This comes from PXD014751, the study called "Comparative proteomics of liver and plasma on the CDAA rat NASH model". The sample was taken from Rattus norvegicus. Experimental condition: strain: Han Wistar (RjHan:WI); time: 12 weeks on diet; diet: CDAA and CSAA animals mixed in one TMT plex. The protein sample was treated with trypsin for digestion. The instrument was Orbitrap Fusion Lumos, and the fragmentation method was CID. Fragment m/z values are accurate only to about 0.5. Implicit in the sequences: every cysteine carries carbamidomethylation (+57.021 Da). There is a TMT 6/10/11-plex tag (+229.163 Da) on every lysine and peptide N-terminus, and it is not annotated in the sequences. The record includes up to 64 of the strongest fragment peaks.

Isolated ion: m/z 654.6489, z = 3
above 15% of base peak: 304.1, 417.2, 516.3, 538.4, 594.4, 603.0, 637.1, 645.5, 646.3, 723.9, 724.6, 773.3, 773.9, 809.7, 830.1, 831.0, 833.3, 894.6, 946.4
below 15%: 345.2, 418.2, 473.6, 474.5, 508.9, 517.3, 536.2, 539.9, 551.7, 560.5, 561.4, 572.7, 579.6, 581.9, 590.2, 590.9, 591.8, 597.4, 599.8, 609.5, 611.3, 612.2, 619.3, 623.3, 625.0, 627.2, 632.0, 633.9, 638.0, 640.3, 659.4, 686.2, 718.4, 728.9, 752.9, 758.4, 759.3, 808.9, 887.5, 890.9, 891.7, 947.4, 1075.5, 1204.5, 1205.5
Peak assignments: 304.1 y2+ +ER, 417.2 y3+ +L, 516.3 y4+ +V, 645.5 y5+ +E, 758.4 y6+ +L, 887.5 y7+ +E, 508.9 y8++ +E, 623.3 y10++ +DL, 718.4 b4+, 833.3 b5+ +D, 946.4 b6+ +L, 1075.5 b7+ +E, 538.4 b7++, 1204.5 b8+ +E, 603.0 b8++, 659.4 b9++ +L, 723.9 b10++ +E, 773.3 b11++ +V, 830.1 b12++ +L, 894.6 b13++ +E, 627.2 y5-H2O+, 418.2 y3+ M+1, 517.3 y4+ M+1, 759.3 y6+ M+1, 947.4 b6+ M+1, 1205.5 b8+ M+1
Matches:
1) EDDEDLEELEVLER, probability 99%
Modifications: only the fixed ones
Bond coverage: 10 of 13
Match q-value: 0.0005
Protein match: Reticulon-4 (Rtn4, Q9JK11)
Species: Rattus norvegicus
Observed mass: 1960.925 Da
Termini: one end was not made by the enzyme
Residues whose order the peaks leave open: E1-E4